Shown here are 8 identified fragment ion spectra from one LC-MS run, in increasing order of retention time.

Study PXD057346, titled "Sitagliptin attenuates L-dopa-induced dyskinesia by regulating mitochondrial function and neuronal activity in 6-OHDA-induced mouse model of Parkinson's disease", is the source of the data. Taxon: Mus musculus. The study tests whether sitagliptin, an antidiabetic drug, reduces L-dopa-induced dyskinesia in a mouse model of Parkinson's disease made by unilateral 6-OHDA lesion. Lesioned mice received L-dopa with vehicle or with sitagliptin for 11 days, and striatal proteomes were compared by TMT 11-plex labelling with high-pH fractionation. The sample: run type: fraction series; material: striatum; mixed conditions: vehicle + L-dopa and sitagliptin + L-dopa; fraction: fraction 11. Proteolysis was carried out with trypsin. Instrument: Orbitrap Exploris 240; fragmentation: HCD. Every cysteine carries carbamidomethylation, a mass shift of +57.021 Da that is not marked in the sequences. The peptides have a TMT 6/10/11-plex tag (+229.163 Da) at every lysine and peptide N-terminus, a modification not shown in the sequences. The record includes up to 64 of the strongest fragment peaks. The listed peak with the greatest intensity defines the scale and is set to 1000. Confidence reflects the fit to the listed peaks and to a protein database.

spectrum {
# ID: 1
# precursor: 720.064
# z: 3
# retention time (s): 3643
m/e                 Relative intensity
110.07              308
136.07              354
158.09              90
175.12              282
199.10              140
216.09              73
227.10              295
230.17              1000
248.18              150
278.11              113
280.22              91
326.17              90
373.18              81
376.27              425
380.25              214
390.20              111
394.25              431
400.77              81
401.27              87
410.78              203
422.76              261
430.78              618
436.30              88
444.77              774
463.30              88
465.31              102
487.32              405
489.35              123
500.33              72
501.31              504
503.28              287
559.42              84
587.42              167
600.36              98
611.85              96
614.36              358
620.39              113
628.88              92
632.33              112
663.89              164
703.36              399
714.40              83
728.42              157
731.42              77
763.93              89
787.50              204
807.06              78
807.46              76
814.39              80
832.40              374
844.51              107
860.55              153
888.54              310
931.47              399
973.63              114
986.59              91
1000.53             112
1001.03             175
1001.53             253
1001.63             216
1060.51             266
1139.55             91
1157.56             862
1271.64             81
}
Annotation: 158.09 = y1-NH3, 175.12 = y1, 199.10 = int(PE-CO), 216.09 = int(SQ), 227.10 = int(PE), 230.17 = cleaved tag, 326.17 = int(PEV), 373.18 = y3-NH3, 390.20 = y3, 394.25 = b3²⁺, 444.77 = b4²⁺, 501.31 = b5²⁺, 503.28 = y4, 559.42 = a1, 587.42 = b1, 614.36 = b7²⁺, 632.33 = y5, 663.89 = b8²⁺, 703.36 = y6, 728.42 = b9²⁺, 763.93 = b10²⁺, 787.50 = b3, 814.39 = y7-H2O, 832.40 = y7, 860.55 = a4, 888.54 = b4, 931.47 = y8, 973.63 = a5, 1001.63 = b5, 1060.51 = y9, 1139.55 = y10-H2O, 1157.56 = y10
Assignment: KAETLPEVEAELSQR
ID confidence: very strong
Intensity explained: 62%
Backbone bonds with an ion: 12 of 14
Order taken from the database: A2-E3, S13-Q14

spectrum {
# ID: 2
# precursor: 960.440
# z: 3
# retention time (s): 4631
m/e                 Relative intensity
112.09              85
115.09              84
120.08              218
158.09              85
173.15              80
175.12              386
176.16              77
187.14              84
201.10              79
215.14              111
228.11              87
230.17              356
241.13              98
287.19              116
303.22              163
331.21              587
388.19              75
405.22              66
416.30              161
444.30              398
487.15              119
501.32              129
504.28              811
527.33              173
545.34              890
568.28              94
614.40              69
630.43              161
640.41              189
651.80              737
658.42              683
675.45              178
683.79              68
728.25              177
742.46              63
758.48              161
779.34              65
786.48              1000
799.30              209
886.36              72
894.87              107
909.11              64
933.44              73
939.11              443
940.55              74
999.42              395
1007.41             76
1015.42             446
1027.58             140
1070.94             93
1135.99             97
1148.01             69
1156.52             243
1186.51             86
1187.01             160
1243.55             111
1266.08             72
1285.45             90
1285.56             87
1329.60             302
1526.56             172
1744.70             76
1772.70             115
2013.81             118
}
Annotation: 112.09 = immonium R-NH3, 120.08 = immonium F, 158.09 = y1-NH3, 175.12 = y1, 187.14 = int(IT-CO), 215.14 = int(IT), 230.17 = cleaved tag, 303.22 = a1, 331.21 = b1, 405.22 = y3-CH4SO, 416.30 = a2, 444.30 = b2, 487.15 = int(PCND), 504.28 = y4-CH4SO, 527.33 = b3-H2O, 545.34 = b3, 568.28 = y4, 630.43 = a4, 640.41 = b4-H2O, 651.80 = y10-CH4SO²⁺, 658.42 = b4, 683.79 = y10²⁺, 758.48 = a5, 779.34 = y6-CH4SO, 786.48 = b5, 939.11 = p-CH4SO³⁺, 940.55 = b7, 999.42 = y8-CH4SO, 1027.58 = b8, 1148.01 = b18-NH3²⁺, 1156.52 = b18²⁺
Assignment: TITLQPGSPCNDFRGYCDVFM(ox)R
ID confidence: strong
Intensity explained: 70%
Backbone bonds with an ion: 10 of 21
Order taken from the database: P6-G7, P9-D12, F13-D18, V19-M21

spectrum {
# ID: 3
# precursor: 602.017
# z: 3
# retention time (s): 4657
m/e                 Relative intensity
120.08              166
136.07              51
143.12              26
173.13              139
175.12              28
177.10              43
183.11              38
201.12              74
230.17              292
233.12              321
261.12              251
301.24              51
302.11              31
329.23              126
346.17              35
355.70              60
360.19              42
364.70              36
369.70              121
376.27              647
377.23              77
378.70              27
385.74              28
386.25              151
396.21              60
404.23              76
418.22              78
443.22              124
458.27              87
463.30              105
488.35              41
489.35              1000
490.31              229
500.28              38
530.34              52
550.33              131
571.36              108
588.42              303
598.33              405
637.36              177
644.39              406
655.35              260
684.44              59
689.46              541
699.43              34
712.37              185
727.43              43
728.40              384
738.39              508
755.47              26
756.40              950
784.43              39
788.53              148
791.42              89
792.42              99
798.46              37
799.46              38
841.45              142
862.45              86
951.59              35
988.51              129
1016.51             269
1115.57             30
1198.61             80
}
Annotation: 136.07 = immonium Y, 173.13 = int(VT-CO), 183.11 = int(VT-H2O), 201.12 = int(VT), 230.17 = cleaved tag, 233.12 = int(PY-CO), 261.12 = int(PY), 301.24 = a1, 329.23 = b1, 360.19 = int(PYV), 376.27 = y1, 386.25 = b2, 489.35 = y2, 588.42 = y3, 598.33 = b4, 655.35 = b5, 689.46 = y4, 728.40 = a6, 738.39 = b6-H2O, 756.40 = b6, 788.53 = y5, 951.59 = y6, 988.51 = a8, 1016.51 = b8, 1115.57 = b9, 1198.61 = b10-H2O
Assignment: VGPDGTPYVTVLK
ID confidence: very strong
Intensity explained: 69%
Backbone bonds with an ion: 11 of 12
Order taken from the database: P3-D4
Looks chimeric with: FLPGM(ox)AVGFSSSK (3+, m/z 601.33): 463.30 = y2, 490.31 = b2, 550.33 = y3, 637.36 = y4, 644.39 = b4, 784.43 = y5, 791.42 = b5, 841.45 = y6, 862.45 = b6

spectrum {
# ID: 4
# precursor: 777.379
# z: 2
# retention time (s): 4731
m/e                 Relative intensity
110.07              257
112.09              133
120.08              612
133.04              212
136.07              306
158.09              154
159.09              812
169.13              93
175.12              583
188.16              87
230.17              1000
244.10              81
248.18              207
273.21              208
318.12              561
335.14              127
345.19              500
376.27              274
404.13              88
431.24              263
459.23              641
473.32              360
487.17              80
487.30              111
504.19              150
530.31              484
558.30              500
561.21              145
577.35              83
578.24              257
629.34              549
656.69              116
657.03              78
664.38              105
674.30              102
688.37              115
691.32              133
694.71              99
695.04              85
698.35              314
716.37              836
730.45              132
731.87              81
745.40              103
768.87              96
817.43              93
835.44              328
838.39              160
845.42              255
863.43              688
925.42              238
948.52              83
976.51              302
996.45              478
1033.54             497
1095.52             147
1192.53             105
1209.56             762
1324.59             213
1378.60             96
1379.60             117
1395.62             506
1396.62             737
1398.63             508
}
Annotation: 112.09 = immonium R-NH3, 120.08 = immonium F, 133.04 = immonium C(cam), 158.09 = y1-NH3, 159.09 = immonium W, 175.12 = y1, 230.17 = cleaved tag, 244.10 = int(GW), 318.12 = y2-NH3, 335.14 = y2, 345.19 = b1, 404.13 = int(GWC), 431.24 = a2, 459.23 = b2, 504.19 = y3-NH3, 530.31 = a3, 558.30 = b3, 561.21 = y4-NH3, 578.24 = y4, 629.34 = b4, 674.30 = y5-NH3, 688.37 = a5, 691.32 = y5, 698.35 = b5-H2O, 716.37 = b5, 768.87 = p-NH3²⁺, 835.44 = a6, 838.39 = y6, 845.42 = b6-H2O, 863.43 = b6, 925.42 = y7, 948.52 = a7, 976.51 = b7, 996.45 = y8, 1033.54 = b8, 1095.52 = y9, 1192.53 = y10-NH3, 1209.56 = y10
Assignment: DNVASFIGWCR
ID confidence: very strong
Intensity explained: 72%
Backbone bonds with an ion: 10 of 10
Order taken from the database: none

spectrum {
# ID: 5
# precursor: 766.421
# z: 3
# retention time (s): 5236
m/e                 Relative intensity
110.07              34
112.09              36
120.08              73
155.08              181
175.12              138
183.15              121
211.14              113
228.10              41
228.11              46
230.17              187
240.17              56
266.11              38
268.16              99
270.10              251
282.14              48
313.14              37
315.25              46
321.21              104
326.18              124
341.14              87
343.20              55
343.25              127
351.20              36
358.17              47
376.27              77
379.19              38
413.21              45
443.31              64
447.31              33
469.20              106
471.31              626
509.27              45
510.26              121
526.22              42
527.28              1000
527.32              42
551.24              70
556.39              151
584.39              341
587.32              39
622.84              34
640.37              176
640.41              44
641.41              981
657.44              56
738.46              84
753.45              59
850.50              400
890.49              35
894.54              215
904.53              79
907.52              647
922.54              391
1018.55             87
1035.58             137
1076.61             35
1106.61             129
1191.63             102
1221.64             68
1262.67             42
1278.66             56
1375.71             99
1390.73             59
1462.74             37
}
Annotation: 112.09 = immonium R-NH3, 155.08 = int(GP), 175.12 = y1, 183.15 = int(PL-CO), 211.14 = int(PL), 230.17 = cleaved tag, 268.16 = int(IGP), 270.10 = int(PGD), 282.14 = int(PPS), 315.25 = a1, 326.18 = y3-NH3, 341.14 = int(PGDA), 343.20 = y3, 343.25 = b1, 379.19 = int(PPSP), 413.21 = y4-NH3, 443.31 = a2, 469.20 = int(PGDAQ), 471.31 = b2, 509.27 = y5-H2O, 510.26 = y5-NH3, 526.22 = int(PGDAQG), 527.28 = y5, 551.24 = int(PPSPGD), 556.39 = a3, 584.39 = b3, 640.37 = y6, 641.41 = b4, 738.46 = b5, 753.45 = y7, 850.50 = y8, 890.49 = y9-NH3, 894.54 = a7, 904.53 = b7-H2O, 907.52 = y9, 922.54 = b7, 1018.55 = y10-NH3, 1035.58 = y10, 1076.61 = b9, 1106.61 = y11, 1191.63 = b10, 1221.64 = y12, 1262.67 = b11, 1278.66 = y13, 1375.71 = y14, 1390.73 = b12, 1462.74 = y15
Assignment: LQIGPPSPGDAQGPLLPSPAR
ID confidence: very strong
Intensity explained: 91%
Backbone bonds with an ion: 18 of 20
Order taken from the database: P17-S18, P19-A20

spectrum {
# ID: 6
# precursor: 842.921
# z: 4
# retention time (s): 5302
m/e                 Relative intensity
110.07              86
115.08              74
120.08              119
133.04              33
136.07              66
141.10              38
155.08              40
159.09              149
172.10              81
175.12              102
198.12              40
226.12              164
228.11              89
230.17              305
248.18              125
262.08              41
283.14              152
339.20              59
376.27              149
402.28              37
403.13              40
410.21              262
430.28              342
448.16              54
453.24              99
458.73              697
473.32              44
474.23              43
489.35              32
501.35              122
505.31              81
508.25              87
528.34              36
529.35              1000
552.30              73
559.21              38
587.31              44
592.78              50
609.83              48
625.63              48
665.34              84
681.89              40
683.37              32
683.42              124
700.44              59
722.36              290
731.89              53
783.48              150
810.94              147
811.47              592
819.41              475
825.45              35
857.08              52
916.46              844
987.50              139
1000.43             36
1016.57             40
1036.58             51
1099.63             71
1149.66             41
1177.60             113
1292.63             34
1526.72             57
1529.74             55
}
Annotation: 133.04 = immonium C(cam), 155.08 = int(PG), 159.09 = immonium W, 198.12 = int(QP-CO), 226.12 = int(QP), 230.17 = cleaved tag, 262.08 = int(M(ox)N), 283.14 = int(PGQ), 339.20 = int(PQL), 376.27 = y1, 402.28 = a2, 403.13 = int(CNQ), 410.21 = y5²⁺, 430.28 = b2, 448.16 = int(M(ox)NW), 453.24 = int(PQLN), 458.73 = y6²⁺, 501.35 = a3, 505.31 = y2, 508.25 = int(PGQPQ), 529.35 = b3, 552.30 = int(PQLNV), 665.34 = y3, 683.42 = b5, 722.36 = y4, 783.48 = a6, 811.47 = b6, 819.41 = y5, 916.46 = y6, 987.50 = y7, 1036.58 = b8, 1149.66 = b9, 1526.72 = y25²⁺
Assignment: SLVPGQPQLNVCNQAVM(ox)NWAPPGCEK
ID confidence: strong
Intensity explained: 78%
Backbone bonds with an ion: 14 of 25
Order taken from the database: P4-G5, P7-Q8, N10-W19

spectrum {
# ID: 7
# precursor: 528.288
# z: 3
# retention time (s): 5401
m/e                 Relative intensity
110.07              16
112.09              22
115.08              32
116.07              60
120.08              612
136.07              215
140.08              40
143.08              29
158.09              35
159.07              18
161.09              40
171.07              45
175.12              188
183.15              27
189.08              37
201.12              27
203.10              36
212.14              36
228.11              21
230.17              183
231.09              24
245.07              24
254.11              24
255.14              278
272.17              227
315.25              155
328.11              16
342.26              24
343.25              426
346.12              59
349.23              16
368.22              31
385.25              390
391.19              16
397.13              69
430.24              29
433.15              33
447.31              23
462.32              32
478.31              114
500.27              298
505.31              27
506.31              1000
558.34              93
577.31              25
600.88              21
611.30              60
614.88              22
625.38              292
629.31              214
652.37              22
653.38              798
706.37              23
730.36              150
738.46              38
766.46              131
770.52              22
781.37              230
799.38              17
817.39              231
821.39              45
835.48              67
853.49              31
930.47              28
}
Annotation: 112.09 = immonium R-NH3, 120.08 = immonium F, 136.07 = immonium Y, 158.09 = y1-NH3, 161.09 = int(ST-CO), 171.07 = int(ST-H2O), 175.12 = y1, 189.08 = int(ST), 201.12 = int(LS), 203.10 = int(TE-CO), 230.17 = cleaved tag, 231.09 = int(TE), 245.07 = int(ED), 255.14 = y2-NH3, 272.17 = y2, 315.25 = a1, 328.11 = int(TED-H2O), 343.25 = b1, 346.12 = int(TED), 368.22 = y3-NH3, 385.25 = y3, 433.15 = int(STED), 478.31 = a2, 500.27 = y4, 506.31 = b2, 611.30 = y5-H2O, 625.38 = a3, 629.31 = y5, 653.38 = b3, 730.36 = y6, 738.46 = a4, 766.46 = b4, 799.38 = y7-H2O, 817.39 = y7, 835.48 = b5-H2O, 853.49 = b5, 930.47 = y8
Assignment: IYFLSTEDLPR
ID confidence: very strong
Intensity explained: 86%
Backbone bonds with an ion: 10 of 10
Order taken from the database: none

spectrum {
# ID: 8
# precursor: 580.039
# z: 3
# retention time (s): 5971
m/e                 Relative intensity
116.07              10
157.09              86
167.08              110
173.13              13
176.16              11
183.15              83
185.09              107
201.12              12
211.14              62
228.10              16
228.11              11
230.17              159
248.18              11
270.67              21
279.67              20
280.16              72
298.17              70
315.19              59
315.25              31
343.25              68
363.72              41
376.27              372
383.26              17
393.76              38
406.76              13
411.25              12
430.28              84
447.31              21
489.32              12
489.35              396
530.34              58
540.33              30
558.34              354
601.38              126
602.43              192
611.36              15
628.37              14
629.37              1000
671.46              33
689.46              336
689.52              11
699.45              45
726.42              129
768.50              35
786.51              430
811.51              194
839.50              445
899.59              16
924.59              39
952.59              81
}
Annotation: 157.09 = int(PS-CO), 167.08 = int(PS-H2O), 173.13 = int(SL-CO), 183.15 = int(PL-CO), 185.09 = int(PS), 201.12 = int(SL), 211.14 = int(PL), 230.17 = cleaved tag, 280.16 = int(LPS-H2O), 298.17 = int(LPS), 315.25 = a1, 343.25 = b1, 376.27 = y1, 393.76 = y5²⁺, 411.25 = int(LLPS), 430.28 = b2, 489.35 = y2, 530.34 = a3, 540.33 = b3-H2O, 558.34 = b3, 601.38 = a4, 602.43 = y3, 611.36 = b4-H2O, 629.37 = b4, 671.46 = y4-H2O, 689.46 = y4, 726.42 = b5, 768.50 = y5-H2O, 786.51 = y5, 811.51 = a6, 839.50 = b6, 899.59 = y6, 924.59 = a7, 952.59 = b7
Assignment: LSQAPLLPSLLK
ID confidence: very strong
Intensity explained: 94%
Backbone bonds with an ion: 11 of 11
Order taken from the database: none